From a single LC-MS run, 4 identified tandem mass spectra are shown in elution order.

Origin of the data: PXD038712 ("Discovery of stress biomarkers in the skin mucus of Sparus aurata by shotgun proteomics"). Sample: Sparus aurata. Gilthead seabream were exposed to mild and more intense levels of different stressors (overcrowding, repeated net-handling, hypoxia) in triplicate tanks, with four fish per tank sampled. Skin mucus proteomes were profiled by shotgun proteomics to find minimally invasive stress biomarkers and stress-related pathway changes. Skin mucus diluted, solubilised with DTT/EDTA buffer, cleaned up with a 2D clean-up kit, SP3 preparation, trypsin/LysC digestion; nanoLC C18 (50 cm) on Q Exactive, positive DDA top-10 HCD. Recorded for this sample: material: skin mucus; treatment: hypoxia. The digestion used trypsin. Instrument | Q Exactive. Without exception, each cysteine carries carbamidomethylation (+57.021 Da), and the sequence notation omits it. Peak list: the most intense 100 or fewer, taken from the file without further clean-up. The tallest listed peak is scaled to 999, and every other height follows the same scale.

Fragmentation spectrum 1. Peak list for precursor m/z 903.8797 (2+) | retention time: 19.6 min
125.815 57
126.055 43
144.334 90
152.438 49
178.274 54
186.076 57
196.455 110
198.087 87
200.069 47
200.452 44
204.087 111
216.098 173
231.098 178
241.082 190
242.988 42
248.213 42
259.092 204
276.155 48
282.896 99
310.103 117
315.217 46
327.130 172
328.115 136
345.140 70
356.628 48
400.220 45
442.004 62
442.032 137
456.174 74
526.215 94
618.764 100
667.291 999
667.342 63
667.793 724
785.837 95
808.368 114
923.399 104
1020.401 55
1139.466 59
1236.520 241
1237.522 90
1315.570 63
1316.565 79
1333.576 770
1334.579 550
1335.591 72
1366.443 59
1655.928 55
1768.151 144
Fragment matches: y2 276.155, y7 808.368, y8 923.399, y10 1139.466, y11 1236.520, y11²⁺ 618.764, y12 1333.576, y12²⁺ 667.291, b2 259.092, y12-H2O 1315.570, b2-H2O 241.082, b3-H2O 328.115, b4-H2O 456.174, a2 231.098, int. SQ-H2O 198.087, int. SQ 216.098, int. ESQ-H2O 327.130, int. ESQ 345.140, int. PPTDD 526.215, y12²⁺ iso1 667.793, y11 iso1 1237.522, y12-H2O iso1 1316.565, y12 iso1 1334.579, y12 iso2 1335.591
ID: EESQPPTDDSTTNEEK
Assignment confidence: probable
Modified residues: none; Theoretical neutral mass: 1805.7439 Da

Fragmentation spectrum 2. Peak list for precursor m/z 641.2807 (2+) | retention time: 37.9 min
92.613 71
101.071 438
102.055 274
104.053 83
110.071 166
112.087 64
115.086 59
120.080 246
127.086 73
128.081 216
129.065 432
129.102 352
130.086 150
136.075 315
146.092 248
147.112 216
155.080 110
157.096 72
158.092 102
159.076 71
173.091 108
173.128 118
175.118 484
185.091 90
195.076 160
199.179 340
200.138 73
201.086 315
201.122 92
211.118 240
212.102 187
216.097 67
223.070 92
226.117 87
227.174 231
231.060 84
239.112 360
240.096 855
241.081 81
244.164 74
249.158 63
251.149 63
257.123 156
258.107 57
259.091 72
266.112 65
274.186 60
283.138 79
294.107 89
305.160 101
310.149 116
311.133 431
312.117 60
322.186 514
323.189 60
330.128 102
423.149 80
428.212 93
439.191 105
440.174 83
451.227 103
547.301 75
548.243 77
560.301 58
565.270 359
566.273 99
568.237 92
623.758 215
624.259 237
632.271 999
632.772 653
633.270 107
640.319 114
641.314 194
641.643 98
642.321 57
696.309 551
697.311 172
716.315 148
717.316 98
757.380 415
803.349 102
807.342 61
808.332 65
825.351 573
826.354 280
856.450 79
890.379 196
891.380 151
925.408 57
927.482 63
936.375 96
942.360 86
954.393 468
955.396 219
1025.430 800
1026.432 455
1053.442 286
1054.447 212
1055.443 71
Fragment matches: y1 175.118, y2 322.186, y3 451.227, y4 565.270, y5 696.309, y6 825.351, y7 954.393, y8 1025.430, b2 257.123, y1-NH3 158.092, y2-NH3 305.160, y4-NH3 548.243, y6-H2O 807.342, y6-NH3 808.332, y7-H2O 936.375, b2-H2O 239.112, b2-NH3 240.096, b3-H2O 310.149, b3-NH3 311.133, b4-H2O 439.191, b4-NH3 440.174, b5-H2O 568.237, b8-H2O 942.360, a1 101.071, parent-H2O²⁺ 632.271, int. AE-CO 173.091, int. AE 201.086, int. EE-H2O 241.081, int. EE 259.091, int. AEE-H2O 312.117, int. AEE 330.128, imm. E 102.055, imm. M 104.053, imm. R-NH3 112.087, imm. F 120.080, y2 iso1 323.189, y4 iso1 566.273, parent-H2O²⁺ iso1 632.772, parent-H2O²⁺ iso2 633.270, y5 iso1 697.311, y6 iso1 826.354, y7 iso1 955.396, y8 iso1 1026.432
ID: QQAEEMNEFR
Assignment confidence: confident
Modified residues: none; Theoretical neutral mass: 1280.5456 Da

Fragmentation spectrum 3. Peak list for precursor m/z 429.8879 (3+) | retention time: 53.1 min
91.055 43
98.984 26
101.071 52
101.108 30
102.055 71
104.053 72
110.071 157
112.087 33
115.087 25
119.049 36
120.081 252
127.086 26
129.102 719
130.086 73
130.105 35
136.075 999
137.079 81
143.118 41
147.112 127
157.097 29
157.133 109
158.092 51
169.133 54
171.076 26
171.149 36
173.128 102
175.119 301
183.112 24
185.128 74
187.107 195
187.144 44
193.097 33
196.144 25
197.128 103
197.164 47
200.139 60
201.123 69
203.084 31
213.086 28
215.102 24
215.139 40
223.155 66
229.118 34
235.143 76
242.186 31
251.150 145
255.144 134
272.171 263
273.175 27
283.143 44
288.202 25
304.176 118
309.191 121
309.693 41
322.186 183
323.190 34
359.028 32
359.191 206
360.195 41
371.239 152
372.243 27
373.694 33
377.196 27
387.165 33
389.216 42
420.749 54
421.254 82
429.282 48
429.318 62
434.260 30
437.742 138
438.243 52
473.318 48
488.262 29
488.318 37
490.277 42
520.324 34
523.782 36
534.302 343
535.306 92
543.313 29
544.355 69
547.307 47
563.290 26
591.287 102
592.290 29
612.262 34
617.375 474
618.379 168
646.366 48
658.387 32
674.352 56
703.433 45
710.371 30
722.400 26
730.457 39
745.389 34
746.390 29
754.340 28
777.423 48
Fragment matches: y1 175.119, y2 272.171, y3 371.239, y4 534.302, b2 251.150, b3 322.186, b6 591.287, y1-NH3 158.092, y2-NH3 255.144, b3-H2O 304.176, a2 223.155, a6 563.290, imm. H 110.071, imm. R-NH3 112.087, imm. Y 136.075, imm. Y iso1 137.079, y2 iso1 273.175, b3 iso1 323.190, y3 iso1 372.243, y4 iso1 535.306, b6 iso1 592.290
ID: HLAPDGYYVPR
Assignment confidence: confident
Modified residues: none; Theoretical neutral mass: 1286.6408 Da

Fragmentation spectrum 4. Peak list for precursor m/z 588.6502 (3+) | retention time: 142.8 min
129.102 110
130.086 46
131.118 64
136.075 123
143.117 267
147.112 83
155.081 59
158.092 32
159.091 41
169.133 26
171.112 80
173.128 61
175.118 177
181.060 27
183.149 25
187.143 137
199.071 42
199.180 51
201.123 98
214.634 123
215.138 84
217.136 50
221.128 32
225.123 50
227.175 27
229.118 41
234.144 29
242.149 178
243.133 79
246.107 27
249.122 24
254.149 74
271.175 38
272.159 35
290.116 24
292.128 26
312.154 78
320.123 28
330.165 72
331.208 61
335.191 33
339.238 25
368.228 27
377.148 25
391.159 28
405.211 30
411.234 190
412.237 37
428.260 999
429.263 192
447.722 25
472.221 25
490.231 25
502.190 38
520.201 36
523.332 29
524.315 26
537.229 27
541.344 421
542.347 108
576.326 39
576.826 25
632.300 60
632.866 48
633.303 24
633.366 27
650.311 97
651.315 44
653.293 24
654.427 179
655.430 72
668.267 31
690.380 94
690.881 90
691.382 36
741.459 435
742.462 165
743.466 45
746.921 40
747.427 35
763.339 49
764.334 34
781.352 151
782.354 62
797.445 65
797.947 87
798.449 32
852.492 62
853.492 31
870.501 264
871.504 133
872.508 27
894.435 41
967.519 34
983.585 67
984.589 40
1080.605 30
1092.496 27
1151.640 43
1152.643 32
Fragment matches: y1 175.118, y3 331.208, y4 428.260, y4²⁺ 214.634, y5 541.344, y5²⁺ 271.175, y6 654.427, y7 741.459, y8 870.501, y9 983.585, b2 242.149, b3 405.211, b6 650.311, b7 781.352, b8 894.435, y1-NH3 158.092, y4-NH3 411.234, y5-NH3 524.315, y8-H2O 852.492, b2-NH3 225.123, b6-H2O 632.300, b7-H2O 763.339, b10-H2O 1092.496, int. PG 155.081, int. SL-CO 173.128, int. LL-CO 199.180, int. SL 201.123, int. LE-CO 215.138, int. LL 227.175, int. LE 243.133, int. SSA 246.107, int. PGV 254.149, int. SAM 290.116, int. QY 292.128, int. LES-H2O 312.154, int. LES 330.165, int. SSAM 377.148, imm. Y 136.075, y4-NH3 iso1 412.237, y4 iso1 429.263, y5 iso1 542.347, b6-H2O iso1 633.303, b6 iso1 651.315, y6 iso1 655.430, y7 iso1 742.462, y7 iso2 743.466, b7 iso1 782.354, y8-H2O iso1 853.492, y8 iso1 871.504, y8 iso2 872.508, y9 iso1 984.589
ID: IQYSSAMLESLLPGVR
Assignment confidence: confident
Modified residues: none; Theoretical neutral mass: 1762.9288 Da